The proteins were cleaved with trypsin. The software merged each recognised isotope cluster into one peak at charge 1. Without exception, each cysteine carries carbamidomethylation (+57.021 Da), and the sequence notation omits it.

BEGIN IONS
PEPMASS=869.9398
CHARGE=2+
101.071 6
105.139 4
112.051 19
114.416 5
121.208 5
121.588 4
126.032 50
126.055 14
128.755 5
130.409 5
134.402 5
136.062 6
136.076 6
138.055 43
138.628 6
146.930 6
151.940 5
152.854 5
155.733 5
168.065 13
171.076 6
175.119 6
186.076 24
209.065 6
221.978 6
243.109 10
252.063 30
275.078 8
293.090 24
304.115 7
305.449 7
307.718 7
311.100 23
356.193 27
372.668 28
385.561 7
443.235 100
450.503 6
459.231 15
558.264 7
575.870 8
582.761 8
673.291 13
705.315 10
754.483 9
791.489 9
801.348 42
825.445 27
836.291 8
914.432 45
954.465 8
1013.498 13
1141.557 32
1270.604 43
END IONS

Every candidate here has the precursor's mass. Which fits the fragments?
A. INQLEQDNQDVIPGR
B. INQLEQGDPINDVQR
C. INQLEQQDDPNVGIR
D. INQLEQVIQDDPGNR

Selected: D, INQLEQVIQDDPGNR. Matched b and y ions: 5 for A, 5 for B, 5 for C and 11 for D.

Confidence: 0.99
Peak annotations: 101.071 -> Imm-Q, 175.119 -> y1, 243.109 -> internal-NQ, 356.193 -> b3, 443.235 -> y4, 558.264 -> y5, 673.291 -> y6, 801.348 -> y7, 825.445 -> b7, 914.432 -> y8, 1013.498 -> y9, 1141.557 -> y10, 1270.604 -> y11